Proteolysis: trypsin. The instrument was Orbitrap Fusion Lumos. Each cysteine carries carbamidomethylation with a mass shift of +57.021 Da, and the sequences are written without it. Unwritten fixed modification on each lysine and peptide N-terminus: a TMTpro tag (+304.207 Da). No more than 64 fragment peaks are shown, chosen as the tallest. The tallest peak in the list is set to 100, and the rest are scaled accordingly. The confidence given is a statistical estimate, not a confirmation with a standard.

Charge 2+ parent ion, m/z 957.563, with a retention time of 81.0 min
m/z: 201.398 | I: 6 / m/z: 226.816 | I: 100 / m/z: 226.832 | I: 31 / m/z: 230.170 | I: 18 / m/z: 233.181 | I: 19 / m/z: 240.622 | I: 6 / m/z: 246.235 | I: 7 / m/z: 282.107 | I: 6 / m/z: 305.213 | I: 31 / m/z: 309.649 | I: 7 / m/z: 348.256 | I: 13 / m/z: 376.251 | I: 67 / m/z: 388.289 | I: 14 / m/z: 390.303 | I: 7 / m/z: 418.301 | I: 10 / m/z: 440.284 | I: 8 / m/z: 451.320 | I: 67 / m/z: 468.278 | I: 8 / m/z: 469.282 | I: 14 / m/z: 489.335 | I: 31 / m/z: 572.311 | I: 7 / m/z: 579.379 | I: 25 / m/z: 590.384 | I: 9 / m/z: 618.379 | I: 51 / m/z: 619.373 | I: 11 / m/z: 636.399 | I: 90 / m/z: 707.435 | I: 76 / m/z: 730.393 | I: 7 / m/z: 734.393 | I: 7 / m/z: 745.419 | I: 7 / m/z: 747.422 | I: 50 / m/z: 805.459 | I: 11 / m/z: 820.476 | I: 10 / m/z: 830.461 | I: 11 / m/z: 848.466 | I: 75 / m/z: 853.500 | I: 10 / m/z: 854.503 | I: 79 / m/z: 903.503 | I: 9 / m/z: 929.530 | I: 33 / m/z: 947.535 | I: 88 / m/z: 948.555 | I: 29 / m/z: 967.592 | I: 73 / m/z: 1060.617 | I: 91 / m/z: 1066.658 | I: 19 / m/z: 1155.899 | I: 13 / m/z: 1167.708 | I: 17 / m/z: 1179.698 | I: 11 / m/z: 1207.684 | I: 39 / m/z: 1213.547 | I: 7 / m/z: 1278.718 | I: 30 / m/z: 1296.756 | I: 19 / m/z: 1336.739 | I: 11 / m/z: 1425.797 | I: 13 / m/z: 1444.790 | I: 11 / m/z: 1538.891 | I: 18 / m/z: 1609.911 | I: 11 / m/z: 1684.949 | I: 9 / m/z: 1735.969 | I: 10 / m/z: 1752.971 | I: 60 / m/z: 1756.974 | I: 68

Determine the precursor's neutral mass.
The neutral mass is 1913.111 Da, from (m/z − 1.00728) × 2.

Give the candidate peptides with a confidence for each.
ALEETVLFAGQK
Confidence: 99%
Alternative assignments: none in contention

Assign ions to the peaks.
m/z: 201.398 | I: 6 unassigned / m/z: 226.816 | I: 100 unassigned / m/z: 226.832 | I: 31 unassigned / m/z: 230.170 | I: 18 unassigned / m/z: 233.181 | I: 19 unassigned / m/z: 240.622 | I: 6 unassigned / m/z: 246.235 | I: 7 unassigned / m/z: 282.107 | I: 6 unassigned / m/z: 305.213 | I: 31 intact tag / m/z: 309.649 | I: 7 unassigned / m/z: 348.256 | I: 13 a1 / m/z: 376.251 | I: 67 b1 / m/z: 388.289 | I: 14 unassigned / m/z: 390.303 | I: 7 unassigned / m/z: 418.301 | I: 10 unassigned / m/z: 440.284 | I: 8 unassigned / m/z: 451.320 | I: 67 y1 / m/z: 468.278 | I: 8 unassigned / m/z: 469.282 | I: 14 unassigned / m/z: 489.335 | I: 31 b2 / m/z: 572.311 | I: 7 unassigned / m/z: 579.379 | I: 25 y2 / m/z: 590.384 | I: 9 a3 / m/z: 618.379 | I: 51 b3 / m/z: 619.373 | I: 11 y3-NH3 / m/z: 636.399 | I: 90 y3 / m/z: 707.435 | I: 76 y4 / m/z: 730.393 | I: 7 unassigned / m/z: 734.393 | I: 7 unassigned / m/z: 745.419 | I: 7 unassigned / m/z: 747.422 | I: 50 b4 / m/z: 805.459 | I: 11 unassigned / m/z: 820.476 | I: 10 a5 / m/z: 830.461 | I: 11 b5-H2O / m/z: 848.466 | I: 75 b5 / m/z: 853.500 | I: 10 unassigned / m/z: 854.503 | I: 79 y5 / m/z: 903.503 | I: 9 unassigned / m/z: 929.530 | I: 33 b6-H2O / m/z: 947.535 | I: 88 b6 / m/z: 948.555 | I: 29 p-H2O²⁺ / m/z: 967.592 | I: 73 y6 / m/z: 1060.617 | I: 91 b7 / m/z: 1066.658 | I: 19 y7 / m/z: 1155.899 | I: 13 unassigned / m/z: 1167.708 | I: 17 y8 / m/z: 1179.698 | I: 11 a8 / m/z: 1207.684 | I: 39 b8 / m/z: 1213.547 | I: 7 unassigned / m/z: 1278.718 | I: 30 b9 / m/z: 1296.756 | I: 19 y9 / m/z: 1336.739 | I: 11 unassigned / m/z: 1425.797 | I: 13 y10 / m/z: 1444.790 | I: 11 unassigned / m/z: 1538.891 | I: 18 y11 / m/z: 1609.911 | I: 11 unassigned / m/z: 1684.949 | I: 9 unassigned / m/z: 1735.969 | I: 10 unassigned / m/z: 1752.971 | I: 60 unassigned / m/z: 1756.974 | I: 68 unassigned

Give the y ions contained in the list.
y1, y2, y3, y4, y5, y6, y7, y8, y9, y10 and y11.

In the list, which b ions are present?
b1, b2, b3, b4, b5, b6, b7, b8 and b9.

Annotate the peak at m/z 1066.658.
The annotation at m/z 1066.658 is y7, which stands for the last 7 residues (VLFAGQK), charge 1+.

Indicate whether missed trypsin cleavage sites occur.
No.